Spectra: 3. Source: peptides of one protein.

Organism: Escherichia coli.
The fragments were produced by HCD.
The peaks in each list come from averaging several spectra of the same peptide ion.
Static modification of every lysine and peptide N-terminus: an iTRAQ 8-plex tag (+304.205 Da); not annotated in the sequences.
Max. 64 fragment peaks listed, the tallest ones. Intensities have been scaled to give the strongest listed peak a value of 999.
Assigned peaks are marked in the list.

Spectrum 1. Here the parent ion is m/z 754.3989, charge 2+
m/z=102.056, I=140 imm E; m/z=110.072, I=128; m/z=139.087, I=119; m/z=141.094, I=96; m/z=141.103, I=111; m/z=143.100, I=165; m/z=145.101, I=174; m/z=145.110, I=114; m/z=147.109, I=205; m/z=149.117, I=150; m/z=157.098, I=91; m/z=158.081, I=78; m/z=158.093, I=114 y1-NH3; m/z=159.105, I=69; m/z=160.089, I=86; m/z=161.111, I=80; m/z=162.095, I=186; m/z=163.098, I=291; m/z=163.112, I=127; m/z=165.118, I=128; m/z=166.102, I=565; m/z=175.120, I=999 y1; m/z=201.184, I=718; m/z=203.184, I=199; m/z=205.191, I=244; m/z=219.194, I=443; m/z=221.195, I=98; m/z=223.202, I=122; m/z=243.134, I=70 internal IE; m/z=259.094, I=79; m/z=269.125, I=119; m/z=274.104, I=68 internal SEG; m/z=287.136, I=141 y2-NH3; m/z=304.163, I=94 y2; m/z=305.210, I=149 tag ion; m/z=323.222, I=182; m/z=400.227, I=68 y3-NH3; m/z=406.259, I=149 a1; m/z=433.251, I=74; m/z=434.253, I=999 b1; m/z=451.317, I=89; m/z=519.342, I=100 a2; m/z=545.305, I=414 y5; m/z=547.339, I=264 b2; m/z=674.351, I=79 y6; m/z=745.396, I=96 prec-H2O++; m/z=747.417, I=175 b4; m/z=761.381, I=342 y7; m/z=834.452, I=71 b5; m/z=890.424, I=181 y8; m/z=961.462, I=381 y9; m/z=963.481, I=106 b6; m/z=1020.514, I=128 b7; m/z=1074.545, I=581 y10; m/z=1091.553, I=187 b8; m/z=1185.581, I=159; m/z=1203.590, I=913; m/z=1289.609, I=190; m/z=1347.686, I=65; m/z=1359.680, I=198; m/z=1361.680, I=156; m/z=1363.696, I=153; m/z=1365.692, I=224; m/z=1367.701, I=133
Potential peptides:
1. ELAESEGAIER (very high, 99%)

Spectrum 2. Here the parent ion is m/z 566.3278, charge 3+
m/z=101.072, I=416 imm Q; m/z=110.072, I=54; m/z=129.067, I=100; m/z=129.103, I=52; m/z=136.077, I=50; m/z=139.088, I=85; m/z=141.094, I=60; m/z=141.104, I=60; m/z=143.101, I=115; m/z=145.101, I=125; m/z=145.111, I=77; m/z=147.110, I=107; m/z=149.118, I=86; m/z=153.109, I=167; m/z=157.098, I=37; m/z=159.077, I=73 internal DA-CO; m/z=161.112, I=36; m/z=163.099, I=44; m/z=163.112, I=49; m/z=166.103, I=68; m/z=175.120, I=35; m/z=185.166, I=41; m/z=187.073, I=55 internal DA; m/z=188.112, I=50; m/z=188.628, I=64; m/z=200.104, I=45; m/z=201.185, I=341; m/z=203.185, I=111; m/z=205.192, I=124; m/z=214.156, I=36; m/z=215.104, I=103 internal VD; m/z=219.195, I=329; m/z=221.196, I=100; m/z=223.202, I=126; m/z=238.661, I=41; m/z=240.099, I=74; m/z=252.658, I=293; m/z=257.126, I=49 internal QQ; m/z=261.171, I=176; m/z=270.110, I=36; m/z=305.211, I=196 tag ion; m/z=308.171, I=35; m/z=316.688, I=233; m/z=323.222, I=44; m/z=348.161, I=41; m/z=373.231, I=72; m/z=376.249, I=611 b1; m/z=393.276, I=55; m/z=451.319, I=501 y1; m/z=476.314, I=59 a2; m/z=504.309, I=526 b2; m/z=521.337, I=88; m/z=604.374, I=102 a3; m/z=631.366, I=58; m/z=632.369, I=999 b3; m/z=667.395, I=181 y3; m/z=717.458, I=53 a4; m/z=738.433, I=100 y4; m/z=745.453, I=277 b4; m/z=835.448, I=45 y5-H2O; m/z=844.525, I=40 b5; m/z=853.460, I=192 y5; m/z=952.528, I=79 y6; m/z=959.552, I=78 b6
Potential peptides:
1. AQQIVDATDK (very high, 99%)

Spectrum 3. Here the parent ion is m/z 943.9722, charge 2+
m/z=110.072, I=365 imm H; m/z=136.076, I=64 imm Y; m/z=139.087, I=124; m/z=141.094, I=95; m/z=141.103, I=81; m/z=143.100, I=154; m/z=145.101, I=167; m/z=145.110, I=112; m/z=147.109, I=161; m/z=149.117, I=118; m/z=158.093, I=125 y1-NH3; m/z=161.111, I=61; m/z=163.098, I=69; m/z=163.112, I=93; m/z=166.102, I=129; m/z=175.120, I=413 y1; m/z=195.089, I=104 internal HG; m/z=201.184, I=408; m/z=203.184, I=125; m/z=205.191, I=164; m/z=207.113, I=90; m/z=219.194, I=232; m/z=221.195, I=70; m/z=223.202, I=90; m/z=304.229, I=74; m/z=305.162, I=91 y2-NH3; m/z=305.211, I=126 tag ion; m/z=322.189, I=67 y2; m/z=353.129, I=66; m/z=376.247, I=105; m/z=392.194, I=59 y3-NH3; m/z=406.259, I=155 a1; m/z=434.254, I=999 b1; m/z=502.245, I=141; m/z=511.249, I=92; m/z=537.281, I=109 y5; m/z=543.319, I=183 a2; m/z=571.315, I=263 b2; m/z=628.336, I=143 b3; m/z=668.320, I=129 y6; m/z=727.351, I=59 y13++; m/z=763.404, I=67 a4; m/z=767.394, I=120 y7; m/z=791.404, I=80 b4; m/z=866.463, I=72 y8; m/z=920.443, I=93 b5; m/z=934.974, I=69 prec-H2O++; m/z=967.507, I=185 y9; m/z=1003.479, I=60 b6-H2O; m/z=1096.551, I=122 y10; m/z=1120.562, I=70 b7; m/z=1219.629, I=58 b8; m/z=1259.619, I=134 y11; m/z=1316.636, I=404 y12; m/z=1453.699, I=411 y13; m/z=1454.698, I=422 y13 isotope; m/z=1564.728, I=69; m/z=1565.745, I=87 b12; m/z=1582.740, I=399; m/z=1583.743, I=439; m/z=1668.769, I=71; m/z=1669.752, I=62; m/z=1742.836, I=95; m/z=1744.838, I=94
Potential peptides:
1. EHGYETVVMGASFR (very high, 99%)

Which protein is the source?
Transaldolase B (talB, P0A870).

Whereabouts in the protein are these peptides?
AQQIVDATDK (67-76), EHGYETVVMGASFR (215-228), ELAESEGAIER (251-261).

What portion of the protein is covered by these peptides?
The sequence coverage is 35 of 317 residues, equal to 11%.